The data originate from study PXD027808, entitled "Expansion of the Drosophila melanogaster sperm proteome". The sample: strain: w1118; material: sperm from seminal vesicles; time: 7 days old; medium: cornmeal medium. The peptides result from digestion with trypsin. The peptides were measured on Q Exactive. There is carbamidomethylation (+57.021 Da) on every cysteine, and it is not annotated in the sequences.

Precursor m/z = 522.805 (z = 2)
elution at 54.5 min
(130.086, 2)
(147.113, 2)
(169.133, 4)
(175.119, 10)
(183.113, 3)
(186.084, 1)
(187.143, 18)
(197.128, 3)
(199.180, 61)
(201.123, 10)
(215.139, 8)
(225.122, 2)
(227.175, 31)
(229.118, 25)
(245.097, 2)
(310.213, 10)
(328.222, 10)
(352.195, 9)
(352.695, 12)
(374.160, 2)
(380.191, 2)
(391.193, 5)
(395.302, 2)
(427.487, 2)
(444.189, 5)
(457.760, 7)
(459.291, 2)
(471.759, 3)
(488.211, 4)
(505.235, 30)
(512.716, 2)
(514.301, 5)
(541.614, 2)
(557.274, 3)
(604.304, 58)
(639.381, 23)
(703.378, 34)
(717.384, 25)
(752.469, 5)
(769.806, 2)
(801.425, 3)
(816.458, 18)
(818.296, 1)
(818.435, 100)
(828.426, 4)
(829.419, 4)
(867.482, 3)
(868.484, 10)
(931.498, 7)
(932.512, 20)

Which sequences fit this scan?
LLTLVNSER (0.99)

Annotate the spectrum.
175.119 is y1 | 187.143 is internal LT-CO | 197.128 is internal LT-H2O | 199.180 is a2 | 215.139 is internal LT | 227.175 is b2 | 310.213 is b3-H2O | 328.222 is b3 | 391.193 is y3 | 488.211 is y4-NH3 | 505.235 is y4 | 604.304 is y5 | 717.384 is y6 | 818.435 is y7

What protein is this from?
Dynein axonemal heavy chain 2 (kl-2, Q5LJP0), residues 2207 to 2215 (not unique: other genes encoding it, 1).

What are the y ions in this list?
y1, y3, y4, y5, y6 and y7.

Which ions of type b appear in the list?
b2 and b3.

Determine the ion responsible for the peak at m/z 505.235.
At m/z 505.235 the ion is y4, which denotes the last 4 residues (NSER), charge 1+.